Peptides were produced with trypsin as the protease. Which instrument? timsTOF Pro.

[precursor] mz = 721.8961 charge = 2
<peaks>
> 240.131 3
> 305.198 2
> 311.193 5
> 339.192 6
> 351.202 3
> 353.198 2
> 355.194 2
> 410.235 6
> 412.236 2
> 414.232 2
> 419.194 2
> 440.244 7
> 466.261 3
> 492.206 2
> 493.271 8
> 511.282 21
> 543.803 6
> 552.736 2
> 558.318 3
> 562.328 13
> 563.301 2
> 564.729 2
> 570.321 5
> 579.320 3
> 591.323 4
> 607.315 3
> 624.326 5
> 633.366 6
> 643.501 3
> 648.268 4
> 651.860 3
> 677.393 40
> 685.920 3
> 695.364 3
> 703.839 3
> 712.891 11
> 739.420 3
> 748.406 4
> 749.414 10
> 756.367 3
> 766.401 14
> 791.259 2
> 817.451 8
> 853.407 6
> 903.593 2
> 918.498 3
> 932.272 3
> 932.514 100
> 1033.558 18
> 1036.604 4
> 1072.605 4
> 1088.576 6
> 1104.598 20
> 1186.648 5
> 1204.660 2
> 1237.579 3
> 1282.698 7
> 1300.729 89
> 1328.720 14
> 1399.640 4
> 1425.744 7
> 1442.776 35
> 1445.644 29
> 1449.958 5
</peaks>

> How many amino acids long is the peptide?
Residues: 16.

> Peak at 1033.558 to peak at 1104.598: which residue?
The difference is 71.040, which corresponds to alanine (A), residue mass 71.037.

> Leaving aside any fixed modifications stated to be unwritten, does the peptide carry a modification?
No reportable modification.

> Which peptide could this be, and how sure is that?
AAPVATPSAPPKPAAP (0.99)

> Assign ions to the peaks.
y_4: 355.19
y_7: 677.39
y_10: 932.51
y_11: 1033.56
y_12: 1104.60
b_3: 240.13
b_5: 410.24
b_6: 511.28
b_8: 695.36
b_9: 766.40
y_5-NH3: 466.26
y_9-H2O: 817.45
y_13-NH3: 1186.65
y_14-H2O: 1282.70
b_6-H2O: 493.27
precursor-H2O++: 712.89
precursor: 1442.78
internal PPKPAA: 562.33

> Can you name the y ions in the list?
y4, y7, y10, y11 and y12.

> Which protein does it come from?
Uncharacterized protein (PDIGIT_LOCUS8828, A0A9W4UK71), residues 293 to 308.

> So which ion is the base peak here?
m/z 932.514 is identified as y_10, representing the last 10 residues (PSAPPKPAAP), charge 1+.

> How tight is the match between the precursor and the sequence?
Error in ppm: -10.6 (calculated m/z 721.9037).